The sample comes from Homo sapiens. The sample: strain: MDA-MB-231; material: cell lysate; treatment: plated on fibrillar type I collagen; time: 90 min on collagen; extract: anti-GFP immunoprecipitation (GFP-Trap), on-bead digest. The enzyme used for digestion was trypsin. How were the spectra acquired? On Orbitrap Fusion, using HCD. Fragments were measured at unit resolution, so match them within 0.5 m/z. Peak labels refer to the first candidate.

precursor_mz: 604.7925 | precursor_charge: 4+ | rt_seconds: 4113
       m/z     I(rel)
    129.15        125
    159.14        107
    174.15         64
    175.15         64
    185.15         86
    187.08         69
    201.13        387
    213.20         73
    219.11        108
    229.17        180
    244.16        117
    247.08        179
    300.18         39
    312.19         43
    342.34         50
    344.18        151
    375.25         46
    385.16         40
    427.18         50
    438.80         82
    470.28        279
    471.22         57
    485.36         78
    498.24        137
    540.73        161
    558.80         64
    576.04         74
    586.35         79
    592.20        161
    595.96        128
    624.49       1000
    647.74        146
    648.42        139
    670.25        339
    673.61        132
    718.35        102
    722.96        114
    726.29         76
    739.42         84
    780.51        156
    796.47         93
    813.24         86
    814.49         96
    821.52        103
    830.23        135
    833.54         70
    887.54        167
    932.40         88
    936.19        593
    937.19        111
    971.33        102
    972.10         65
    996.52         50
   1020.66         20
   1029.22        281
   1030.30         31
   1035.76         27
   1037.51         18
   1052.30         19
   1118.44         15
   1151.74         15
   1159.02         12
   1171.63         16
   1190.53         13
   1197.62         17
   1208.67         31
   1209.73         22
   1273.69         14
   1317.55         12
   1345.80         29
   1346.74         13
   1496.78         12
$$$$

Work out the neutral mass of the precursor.
Computed: 2415.141 Da. Method: (m/z − 1.00728) × 4.

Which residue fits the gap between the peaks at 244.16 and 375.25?
The distance between the peaks is 131.09, which fits the residue mass of methionine (M), 131.04.

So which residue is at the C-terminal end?
Lysine, i.e. K.

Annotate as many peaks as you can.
{"244.16": "y2+", "375.25": "y3+", "470.28": "y7++", "1345.80": "y11+", "673.61": "y11++", "722.96": "y12++", "780.51": "y13++", "830.23": "y14++", "887.54": "y15++", "592.20": "y15+++", "936.19": "y16++", "971.33": "y17++", "648.42": "y17+++", "1029.22": "y18++", "247.08": "b2+", "739.42": "b14++", "129.15": "y1-H2O+", "485.36": "y4-H2O+", "342.34": "b3-H2O+", "219.11": "a2+", "595.96": "b11-H2O++ or y10-H2O++", "624.49": "y16+++ or b12-H2O++", "159.14": "W immonium", "1346.74": "y11+ isotope"}

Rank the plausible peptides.
MDIDAPDVDVHGPDWHLKMPK [high, 99%]

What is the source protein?
Neuroblast differentiation-associated protein AHNAK (AHNAK, Q09666), residues 2030 to 2050.

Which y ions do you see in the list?
y2, y3, y7, y11, y12, y13, y14, y15, y16, y17 and y18.

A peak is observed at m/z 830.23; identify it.
The ion y14++ accounts for m/z 830.23: the last 14 residues (VDVHGPDWHLKMPK), charge 2+.